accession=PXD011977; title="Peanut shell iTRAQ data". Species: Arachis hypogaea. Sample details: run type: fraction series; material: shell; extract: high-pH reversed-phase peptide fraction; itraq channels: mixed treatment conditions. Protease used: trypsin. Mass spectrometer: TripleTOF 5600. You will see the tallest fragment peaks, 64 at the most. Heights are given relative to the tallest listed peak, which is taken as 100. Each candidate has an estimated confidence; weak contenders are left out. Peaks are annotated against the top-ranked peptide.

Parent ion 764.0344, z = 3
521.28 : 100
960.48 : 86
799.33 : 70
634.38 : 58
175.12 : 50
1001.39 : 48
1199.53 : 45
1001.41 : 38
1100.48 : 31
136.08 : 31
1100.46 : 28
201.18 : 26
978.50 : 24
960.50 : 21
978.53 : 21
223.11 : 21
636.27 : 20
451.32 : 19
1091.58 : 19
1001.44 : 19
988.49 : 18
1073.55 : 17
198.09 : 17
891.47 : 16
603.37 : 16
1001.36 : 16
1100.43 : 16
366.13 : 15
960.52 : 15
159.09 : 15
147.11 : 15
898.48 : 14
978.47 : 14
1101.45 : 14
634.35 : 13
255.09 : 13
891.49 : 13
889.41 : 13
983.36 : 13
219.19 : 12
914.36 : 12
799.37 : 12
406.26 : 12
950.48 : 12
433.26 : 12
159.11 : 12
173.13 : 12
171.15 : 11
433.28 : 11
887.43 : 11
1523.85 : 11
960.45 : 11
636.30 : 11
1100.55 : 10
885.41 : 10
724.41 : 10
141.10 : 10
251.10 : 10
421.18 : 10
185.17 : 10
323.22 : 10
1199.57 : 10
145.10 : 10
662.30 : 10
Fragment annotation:
y1 +R 175.12
y3 +MD 421.18
y5 +SQ 636.27
y6 +Y 799.33
y7 +D 914.36
y8 +S 1001.41
y9 +V 1100.46
y10 +V 1199.53
y15^2+ 885.41
b1 +(itraq8)-T 406.26
b2 +D 521.28
b3 +I 634.38
b5 +EQ 891.47
b6 +S 978.50
b7 +I 1091.58
b6-H2O 960.50
immonium Y 136.08
Candidate peptides: {"(itraq8)-TDIEQSIVVSDYSQMDR": "very strong, 99%"}
Formula: C89[13C]7H156N25[15N]O36S
Precursor error: -12.6 ppm
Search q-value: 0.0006
Measured neutral mass: 2289.081 Da